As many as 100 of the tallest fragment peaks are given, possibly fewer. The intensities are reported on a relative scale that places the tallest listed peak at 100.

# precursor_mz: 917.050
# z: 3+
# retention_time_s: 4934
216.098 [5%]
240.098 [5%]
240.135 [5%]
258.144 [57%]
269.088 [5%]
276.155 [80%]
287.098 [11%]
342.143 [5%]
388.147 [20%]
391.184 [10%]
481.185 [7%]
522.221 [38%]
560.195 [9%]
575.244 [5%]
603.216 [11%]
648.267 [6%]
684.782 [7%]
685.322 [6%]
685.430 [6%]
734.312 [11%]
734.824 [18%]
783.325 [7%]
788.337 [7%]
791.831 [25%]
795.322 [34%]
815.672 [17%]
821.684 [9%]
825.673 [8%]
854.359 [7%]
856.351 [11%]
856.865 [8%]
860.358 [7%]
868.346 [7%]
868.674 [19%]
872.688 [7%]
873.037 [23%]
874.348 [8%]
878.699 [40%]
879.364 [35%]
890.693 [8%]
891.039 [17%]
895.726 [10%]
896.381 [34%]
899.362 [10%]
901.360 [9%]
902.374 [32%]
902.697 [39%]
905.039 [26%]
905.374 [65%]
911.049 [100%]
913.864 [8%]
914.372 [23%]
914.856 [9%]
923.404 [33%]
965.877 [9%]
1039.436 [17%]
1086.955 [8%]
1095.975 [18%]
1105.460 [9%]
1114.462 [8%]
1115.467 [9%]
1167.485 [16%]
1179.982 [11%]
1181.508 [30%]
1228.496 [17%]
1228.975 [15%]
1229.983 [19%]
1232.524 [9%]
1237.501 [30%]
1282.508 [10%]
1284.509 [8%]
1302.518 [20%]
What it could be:
1. DGNTGDIKEEGTLVDEDKGTDMDEK with a potassium ion in place of a proton (+37.956 Da); the site is not settled (90%)
Precursor neutral mass: 2748.128 Da
Ion assignments:
- 216.098: internal NT
- 258.144: y2-H2O
- 269.088: b3-H2O
- 276.155: y2
- 287.098: b3
- 388.147: b4
- 391.184: y3
- 522.221: y4
- 560.195: b6
- 575.244: y10-H2O^2
- 684.782: b13^2
- 734.312: b14^2
- 783.325: b15-NH3^2
- 791.831: b15^2
- 795.322: y7
- 821.684: y22^3
- 856.351: b16^2
- 905.374: b17-NH3^2
- 911.049: p-H2O^3
- 913.864: b17^2
- 923.404: y8
- 965.877: y17-H2O^2
- 1086.955: y19-NH3^2
- 1105.460: b21-H2O^2
- 1114.462: b21^2
- 1167.485: y10
- 1179.982: b22^2
- 1181.508: y21^2
- 1228.496: b23-H2O^2
- 1228.975: b23-NH3^2
- 1237.501: b23^2
- 1282.508: y11

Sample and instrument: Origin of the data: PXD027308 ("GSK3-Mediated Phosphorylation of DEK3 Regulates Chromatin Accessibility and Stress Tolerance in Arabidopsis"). Origin (species): Arabidopsis thaliana. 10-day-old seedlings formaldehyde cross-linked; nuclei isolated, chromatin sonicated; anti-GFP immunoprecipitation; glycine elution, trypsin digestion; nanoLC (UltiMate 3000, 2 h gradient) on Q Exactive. Experimental condition: material: seedling nuclei; time: 10 days old; treatment: GFP immunoprecipitation; extract: anti-GFP pull-down of cross-linked nuclear extract. Digest: trypsin. Run on Q Exactive, fragmented with HCD.